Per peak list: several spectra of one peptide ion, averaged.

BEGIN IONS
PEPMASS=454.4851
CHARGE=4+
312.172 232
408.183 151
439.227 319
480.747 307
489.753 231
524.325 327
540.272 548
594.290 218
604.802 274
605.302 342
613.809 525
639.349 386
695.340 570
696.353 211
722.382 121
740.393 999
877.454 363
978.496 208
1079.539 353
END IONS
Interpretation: GASLPYFTTHTDLVHR
Posterior probability: 0.99
Elemental formula: C82H123N23O24; Calculated mass: 1813.9111 Da
Annotation: 740.393 [y6], 695.340 [y11(2+)], 540.272 [y9(2+)], 613.809 [y10(2+)], 639.349 [y5], 877.454 [y7], 1079.539 [y9], 605.302 [y10-NH3(2+)], 524.325 [y4], 439.227 [y7(2+)], 480.747 [y8-H2O(2+)], 604.802 [y10-H2O(2+)], 312.172 [y2], 489.753 [y8(2+)], 978.496 [y8], 408.183 [int. PYF], 722.382 [y6-H2O]

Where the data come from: The sample comes from Zea mays. The fragments were produced by CID.